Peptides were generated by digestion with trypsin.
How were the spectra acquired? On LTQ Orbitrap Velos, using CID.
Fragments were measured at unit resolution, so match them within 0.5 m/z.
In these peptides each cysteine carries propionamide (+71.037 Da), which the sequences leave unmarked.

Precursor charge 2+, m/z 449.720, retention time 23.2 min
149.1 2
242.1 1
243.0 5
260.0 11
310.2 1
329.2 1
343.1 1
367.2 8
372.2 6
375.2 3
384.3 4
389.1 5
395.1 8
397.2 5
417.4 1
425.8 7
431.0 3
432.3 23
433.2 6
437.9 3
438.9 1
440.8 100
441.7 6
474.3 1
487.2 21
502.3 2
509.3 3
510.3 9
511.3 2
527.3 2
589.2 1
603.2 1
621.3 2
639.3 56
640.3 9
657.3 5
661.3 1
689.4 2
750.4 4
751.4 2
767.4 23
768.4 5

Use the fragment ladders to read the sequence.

A neutral mass of 897.425 Da follows from the precursor at m/z 449.720 with charge 2+.

We read the y series from the C-terminus, starting from water plus a proton (19.018):
y2 310.2: +291.2 = perhaps K/Q + Y (order unknown)
y3 397.2: +87.0 = S
y4 510.3: +113.1 = L/I
y5 639.3: +129.0 = E
y6 767.4: +128.1 = K/Q
Intact peptide (MH+) less the final y ion: 131.0 = M

Beginning at a proton (1.007), read the b ions from the N-terminus:
b2 260.0: +259.0 = perhaps K/Q + M (order unknown)
b3 389.1: +129.1 = E
b5 589.2: +200.1 = perhaps A + E, or L/I + S, or T + V (order unknown)
Subtracting water and the last b ion from MH+: 291.2 = perhaps K/Q + Y (order unknown)

So far the sequence reads M(K/Q)ELS[291.2 Da], with masses in place of the unread parts. Mass does not tell L from I, so L stands for either.

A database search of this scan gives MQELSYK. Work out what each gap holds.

- YK: calculated 291.158, observed 291.2
The peptide's calculated mass is 897.427 Da.

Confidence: almost certain
Ion assignments: 440.8: parent-H2O 2+; 639.3: y5; 767.4: y6; 260.0: b2; 510.3: y4; 640.3: y5 isotope; 372.2: b3-NH3; 397.2: y3; 243.0: b2-NH3; 389.1: b3; 768.4: y6 isotope; 750.4: y6-NH3; 384.3: y6 2+; 621.3: y5-H2O; 511.3: y4 isotope; 751.4: y6-NH3 isotope; 310.2: y2; 589.2: b5